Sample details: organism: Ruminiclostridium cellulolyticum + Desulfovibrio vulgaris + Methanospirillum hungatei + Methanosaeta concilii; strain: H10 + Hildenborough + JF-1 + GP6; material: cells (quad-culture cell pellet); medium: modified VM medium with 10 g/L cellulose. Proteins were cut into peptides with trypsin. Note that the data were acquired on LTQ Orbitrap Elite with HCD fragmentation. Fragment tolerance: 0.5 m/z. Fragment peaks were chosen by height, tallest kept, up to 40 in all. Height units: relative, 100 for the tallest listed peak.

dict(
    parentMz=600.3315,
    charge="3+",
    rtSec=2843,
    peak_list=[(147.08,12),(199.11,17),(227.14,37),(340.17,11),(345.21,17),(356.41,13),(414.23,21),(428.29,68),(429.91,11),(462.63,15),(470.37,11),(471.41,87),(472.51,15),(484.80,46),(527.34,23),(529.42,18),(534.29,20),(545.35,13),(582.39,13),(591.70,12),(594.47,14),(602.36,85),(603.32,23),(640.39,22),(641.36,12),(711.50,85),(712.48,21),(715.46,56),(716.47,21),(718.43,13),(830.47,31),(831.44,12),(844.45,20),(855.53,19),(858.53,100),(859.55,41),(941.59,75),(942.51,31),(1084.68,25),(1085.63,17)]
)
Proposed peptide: RQEIIAFPELGAEAVR - secure
Elemental formula: C80H131N23O24
Monoisotopic mass: 1797.9737 Da
Precursor mass error: -0.6 ppm
Cleavages seen: 10 of 15
Protein: Hydro-lyase, Fe-S type, tartrate/fumarate subfamily, beta subunit (Ccel_2421, B8I5L5)
Residues: 137-152
Precursor neutral mass: 1797.973 Da
Order taken from the database: R1-E3, A12-E13, A14-R16
Peak annotations:
345.21	y3
545.35	y5
602.36	y6
715.46	y7
844.45	y8
941.59	y9
471.41	y9++
414.23	b3
527.34	b4
640.39	b5
711.50	b6
356.41	b6++
858.53	b7
429.91	b7++
1084.68	b9
594.47	parent-H2O+++
603.32	y6 iso1
641.36	b5 iso1
712.48	b6 iso1
716.47	y7 iso1
859.55	b7 iso1
942.51	y9 iso1
1085.63	b9 iso1